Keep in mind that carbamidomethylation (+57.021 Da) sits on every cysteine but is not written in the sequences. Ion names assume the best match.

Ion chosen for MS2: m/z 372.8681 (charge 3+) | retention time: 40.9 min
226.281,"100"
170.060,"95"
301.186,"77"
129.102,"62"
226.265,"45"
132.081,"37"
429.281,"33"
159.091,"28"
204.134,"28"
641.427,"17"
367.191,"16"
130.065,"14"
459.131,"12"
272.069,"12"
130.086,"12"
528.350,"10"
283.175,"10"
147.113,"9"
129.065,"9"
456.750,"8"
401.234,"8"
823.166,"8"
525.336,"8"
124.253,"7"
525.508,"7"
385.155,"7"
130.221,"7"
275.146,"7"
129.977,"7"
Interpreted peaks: {"y(3)+": 301.19, "y(1)-H2O+": 129.10, "y(4)+": 429.28, "immonium W": 159.09, "y(2)+": 204.13, "y(6)+": 641.43, "precursor-NH3+++": 367.19, "y(1)-NH3+": 130.09, "y(5)+": 528.35, "y(3)-H2O+": 283.18, "y(1)+": 147.11, "y(8)-H2O++": 456.75, "y(7)++": 401.23}
Putative peptide: WECLVKPGK (0.99)
Chemical formula: C51H81N13O13S
Calculated monoisotopic mass: 1115.5798 Da
Intensity explained: 45%
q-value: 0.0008
Source protein: 60S acidic ribosomal protein P0 (CHLRE_12g520500v5, A8J5Z0)
Species: Chlamydomonas reinhardtii
Neutral mass: 1115.582 Da
Order not fixed by the main ion series: W1-E2

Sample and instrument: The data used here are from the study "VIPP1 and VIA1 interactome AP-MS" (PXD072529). Species in the dataset: Synechocystis sp. PCC 6803 and Chlamydomonas reinhardtii. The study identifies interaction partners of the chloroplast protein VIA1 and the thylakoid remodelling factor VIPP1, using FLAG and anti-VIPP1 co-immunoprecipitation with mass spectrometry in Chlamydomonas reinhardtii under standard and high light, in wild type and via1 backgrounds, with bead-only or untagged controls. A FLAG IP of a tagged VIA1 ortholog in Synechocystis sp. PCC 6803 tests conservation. Experimental condition: extract: co-immunoprecipitation eluate, in-gel trypsin digest. Digestion enzyme: trypsin. Acquired with HCD fragmentation.